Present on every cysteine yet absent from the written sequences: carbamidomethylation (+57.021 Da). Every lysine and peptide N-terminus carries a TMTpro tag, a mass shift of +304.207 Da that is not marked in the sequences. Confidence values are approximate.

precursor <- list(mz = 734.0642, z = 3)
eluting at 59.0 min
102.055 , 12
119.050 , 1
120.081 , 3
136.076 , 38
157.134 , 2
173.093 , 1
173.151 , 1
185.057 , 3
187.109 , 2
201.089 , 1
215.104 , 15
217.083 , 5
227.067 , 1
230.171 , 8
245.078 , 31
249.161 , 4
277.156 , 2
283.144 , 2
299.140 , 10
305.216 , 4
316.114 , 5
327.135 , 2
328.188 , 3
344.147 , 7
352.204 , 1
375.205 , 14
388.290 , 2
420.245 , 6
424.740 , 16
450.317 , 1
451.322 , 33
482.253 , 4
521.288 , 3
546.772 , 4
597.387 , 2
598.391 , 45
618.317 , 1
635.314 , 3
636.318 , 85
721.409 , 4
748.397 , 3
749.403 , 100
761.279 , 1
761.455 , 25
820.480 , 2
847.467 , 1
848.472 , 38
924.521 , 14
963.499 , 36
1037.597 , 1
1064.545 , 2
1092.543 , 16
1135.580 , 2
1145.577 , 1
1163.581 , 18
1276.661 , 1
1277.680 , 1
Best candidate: DTDIVDEAIYYFK [99%]
PTMs: only the fixed ones | Mass error: +5.1 ppm | Intensity explained: 89% | Protein match: Actin-related protein 2/3 complex subunit 3 (Arpc3, Q9JM76) | Position in protein: 38-50 | Taxon: Mus musculus | Neutral mass: 2199.171 Da
Marked peaks: 749.403 -> b4, 636.318 -> b3, 598.391 -> y2, 136.076 -> imm Y, 848.472 -> b5, 963.499 -> b6, 451.322 -> y1, 245.078 -> int DE, 761.455 -> y3, 1163.581 -> b8, 1092.543 -> b7, 215.104 -> int VD, 924.521 -> y4, 102.055 -> imm E, 299.140 -> int YY-28, 344.147 -> int VDE, 420.245 -> b1, 316.114 -> int DEA, 217.083 -> int TD, 249.161 -> int IY-28, 305.216 -> cleaved tag, 721.409 -> a4, 120.081 -> imm F, 521.288 -> b2, 328.188 -> int DIV, 1064.545 -> a7, 820.480 -> a5, 327.135 -> int YY, 277.156 -> int IY, 187.109 -> int VD-28, 1135.580 -> a8, 173.093 -> int EA-28, 201.089 -> int EA, 1276.661 -> b9, 1037.597 -> y5, 1145.577 -> b8-18, 227.067 -> int DE-18

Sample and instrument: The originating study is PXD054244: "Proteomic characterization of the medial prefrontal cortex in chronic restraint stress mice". Organism of origin: Mus musculus. Experimental condition: material: medial prefrontal cortex. enzyme=trypsin. Measurements were performed with Orbitrap Fusion Lumos as the instrument.